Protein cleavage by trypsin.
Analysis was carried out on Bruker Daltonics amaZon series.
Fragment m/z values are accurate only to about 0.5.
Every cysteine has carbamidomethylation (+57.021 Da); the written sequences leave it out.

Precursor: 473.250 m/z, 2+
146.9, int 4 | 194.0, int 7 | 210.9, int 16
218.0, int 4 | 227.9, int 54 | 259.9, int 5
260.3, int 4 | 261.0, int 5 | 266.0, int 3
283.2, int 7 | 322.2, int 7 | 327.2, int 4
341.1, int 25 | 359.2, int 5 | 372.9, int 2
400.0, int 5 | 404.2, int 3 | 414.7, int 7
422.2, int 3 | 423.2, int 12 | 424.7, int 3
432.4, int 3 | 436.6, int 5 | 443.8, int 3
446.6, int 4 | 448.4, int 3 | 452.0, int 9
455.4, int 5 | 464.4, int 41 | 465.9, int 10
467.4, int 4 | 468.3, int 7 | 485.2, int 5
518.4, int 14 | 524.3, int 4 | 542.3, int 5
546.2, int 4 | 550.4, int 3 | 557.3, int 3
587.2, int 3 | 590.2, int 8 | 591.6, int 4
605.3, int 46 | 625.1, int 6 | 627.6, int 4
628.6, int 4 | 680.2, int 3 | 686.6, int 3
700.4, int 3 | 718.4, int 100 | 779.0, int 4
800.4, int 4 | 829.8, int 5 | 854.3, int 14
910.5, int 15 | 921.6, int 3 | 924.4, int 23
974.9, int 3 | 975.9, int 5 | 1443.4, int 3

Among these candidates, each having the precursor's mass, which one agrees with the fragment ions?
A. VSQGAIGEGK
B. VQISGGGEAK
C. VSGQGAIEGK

VQISGGGEAK, candidate B. The matched b and y ions number 1 for A, 12 for B and 2 for C.

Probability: 99%
Interpreted peaks: [(718.4, "y8+"), (227.9, "b2+"), (605.3, "y7+"), (464.4, "p-H2O++"), (341.1, "b3+"), (210.9, "b2-NH3+"), (518.4, "y6+"), (468.3, "b5-NH3+"), (259.9, "y6++"), (485.2, "b5+"), (542.3, "b6+"), (218.0, "y2+"), (146.9, "y1+"), (467.4, "b5-H2O+"), (524.3, "b6-H2O+"), (404.2, "y4+"), (587.2, "y7-H2O+")]